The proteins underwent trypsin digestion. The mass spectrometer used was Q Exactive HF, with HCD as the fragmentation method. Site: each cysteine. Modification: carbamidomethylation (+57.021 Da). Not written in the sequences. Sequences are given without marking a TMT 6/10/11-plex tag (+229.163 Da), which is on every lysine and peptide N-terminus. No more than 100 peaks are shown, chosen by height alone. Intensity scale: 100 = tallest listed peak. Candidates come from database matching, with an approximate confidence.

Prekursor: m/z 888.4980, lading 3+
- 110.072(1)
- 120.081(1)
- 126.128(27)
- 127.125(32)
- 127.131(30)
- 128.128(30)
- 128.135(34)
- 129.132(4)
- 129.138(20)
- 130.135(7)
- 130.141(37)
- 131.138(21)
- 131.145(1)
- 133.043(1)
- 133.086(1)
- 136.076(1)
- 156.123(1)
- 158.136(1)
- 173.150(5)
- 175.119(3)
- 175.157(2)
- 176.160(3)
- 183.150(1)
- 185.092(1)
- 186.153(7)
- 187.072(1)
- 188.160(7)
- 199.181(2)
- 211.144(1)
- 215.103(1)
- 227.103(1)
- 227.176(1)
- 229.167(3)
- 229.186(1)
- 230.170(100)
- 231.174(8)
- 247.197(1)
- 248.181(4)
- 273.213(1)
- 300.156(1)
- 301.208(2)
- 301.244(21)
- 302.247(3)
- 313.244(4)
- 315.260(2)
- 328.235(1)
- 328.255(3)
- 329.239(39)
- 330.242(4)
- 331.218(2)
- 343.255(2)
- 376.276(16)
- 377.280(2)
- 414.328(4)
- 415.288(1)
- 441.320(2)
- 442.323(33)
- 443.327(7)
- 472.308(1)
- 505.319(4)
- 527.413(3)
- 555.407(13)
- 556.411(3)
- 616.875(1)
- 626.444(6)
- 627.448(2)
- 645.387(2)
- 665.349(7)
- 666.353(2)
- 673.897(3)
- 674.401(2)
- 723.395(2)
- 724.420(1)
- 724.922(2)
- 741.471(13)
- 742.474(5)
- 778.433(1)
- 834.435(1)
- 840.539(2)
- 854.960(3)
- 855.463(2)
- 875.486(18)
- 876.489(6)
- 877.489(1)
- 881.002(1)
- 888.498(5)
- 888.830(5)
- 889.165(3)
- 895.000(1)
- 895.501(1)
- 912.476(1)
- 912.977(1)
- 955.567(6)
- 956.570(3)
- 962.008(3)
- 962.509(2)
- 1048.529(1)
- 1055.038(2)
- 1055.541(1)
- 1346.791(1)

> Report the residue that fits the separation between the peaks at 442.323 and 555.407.
gap=113.084; residue=leucine or isoleucine (L/I); residue mass=113.084

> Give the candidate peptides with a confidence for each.
VLIADVDCTTGGKPLCEK
Assignment confidence: 99%

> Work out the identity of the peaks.
126.13 -> tag reporter | 127.13 -> tag reporter | 127.13 -> tag reporter | 128.13 -> tag reporter | 128.14 -> tag reporter | 129.13 -> tag reporter | 129.14 -> tag reporter | 130.14 -> tag reporter | 130.14 -> tag reporter | 131.14 -> tag reporter | 131.15 -> tag reporter | 133.04 -> C(cam) immonium | 183.15 -> internal PL-CO | 187.07 -> internal AD | 199.18 -> internal LI-CO | 211.14 -> internal PL | 215.10 -> internal DV | 227.18 -> internal LI | 230.17 -> cleaved tag | 231.17 -> cleaved tag iso1 | 300.16 -> internal IAD | 301.24 -> a1 | 302.25 -> a1 iso1 | 329.24 -> b1 | 330.24 -> b1 iso1 | 376.28 -> y1 | 377.28 -> y1 iso1 | 414.33 -> a2 | 415.29 -> internal GK | 442.32 -> b2 | 443.33 -> b2 iso1 | 472.31 -> internal GGK | 505.32 -> y2 | 527.41 -> a3 | 555.41 -> b3 | 556.41 -> b3 iso1 | 616.88 -> y6^2+ | 626.44 -> b4 | 627.45 -> b4 iso1 | 645.39 -> y7^2+ | 665.35 -> y3 | 666.35 -> y3 iso1 | 673.90 -> y8^2+ | 674.40 -> y8^2+ iso1 | 724.42 -> y9^2+ | 724.92 -> y9^2+ iso1 | 741.47 -> b5 | 742.47 -> b5 iso1 | 778.43 -> y4 | 840.54 -> b6 | 854.96 -> y11^2+ | 855.46 -> y11^2+ iso1 | 875.49 -> y5 | 876.49 -> y5 iso1 | 877.49 -> y5 iso2 | 888.50 -> precursor^3+ | 888.83 -> precursor^3+ iso1 | 889.17 -> precursor^3+ iso2 | 895.00 -> b13^2+ | 895.50 -> b13^2+ iso1 | 912.48 -> y12^2+ | 912.98 -> y12^2+ iso1 | 955.57 -> b7 | 956.57 -> b7 iso1 | 962.01 -> y13^2+ | 962.51 -> y13^2+ iso1 | 1055.04 -> y15^2+ | 1055.54 -> y15^2+ iso1 | 1346.79 -> y8

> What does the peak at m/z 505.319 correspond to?
m/z 505.319, ion y2, the last 2 residues (EK), charge 1+.

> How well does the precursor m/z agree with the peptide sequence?
With a calculated m/z of 888.4954, the error comes to +3.0 ppm.

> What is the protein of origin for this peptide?
Protein disulfide-isomerase-like protein EhSep2 (SEP2, Q50KB1), residues 70 to 87; number of other genes with the same peptide: 2.